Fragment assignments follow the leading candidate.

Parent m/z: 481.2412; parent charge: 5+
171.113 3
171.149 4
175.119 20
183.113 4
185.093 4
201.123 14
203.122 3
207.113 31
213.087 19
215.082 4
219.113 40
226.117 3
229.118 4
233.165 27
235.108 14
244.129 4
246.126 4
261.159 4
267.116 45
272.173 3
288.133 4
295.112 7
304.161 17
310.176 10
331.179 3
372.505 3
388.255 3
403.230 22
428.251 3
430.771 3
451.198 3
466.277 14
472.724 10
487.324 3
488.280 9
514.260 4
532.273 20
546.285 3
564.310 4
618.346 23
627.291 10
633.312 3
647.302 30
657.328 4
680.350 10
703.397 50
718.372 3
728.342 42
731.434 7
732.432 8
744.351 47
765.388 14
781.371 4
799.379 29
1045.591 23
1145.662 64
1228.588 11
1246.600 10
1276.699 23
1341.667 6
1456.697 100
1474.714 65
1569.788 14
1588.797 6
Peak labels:
y1 +R: 175.12
y2 +E: 304.16
y3 +V: 403.23
y4 +E: 532.27
y5 +D: 647.30
y6 +P: 744.35
b2 +EV: 229.12
b10: 1246.60
b11++ +L: 680.35
b12 +D: 1474.71
y4-H2O: 514.26
b3-H2O: 310.18
b10-H2O: 1228.59
b11-H2O: 1341.67
b12-H2O: 1456.70
b13-H2O: 1569.79
a2: 201.12
int(PD-CO): 185.09
int(PD): 213.09
int(DK): 244.13
ID: EVVDKHQHC[Carbamidomethyl]LLDIAPDEVER (99%)
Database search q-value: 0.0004
From protein: Tight junction protein ZO-1 (NEMVEDRAFT_v1g242549, A7S398)
Position in protein: 312-331
Organism: Nematostella vectensis
Observed mass: 2401.170 Da
Order taken from the database: E1-V2, V3-L10, I13-A14

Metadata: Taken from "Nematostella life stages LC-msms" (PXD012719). Sample species: Nematostella vectensis. Enzymatic digestion was performed using trypsin. Tandem mass spectra were obtained on Q Exactive. Fragments with a clear isotope pattern were recalculated as singly charged ions.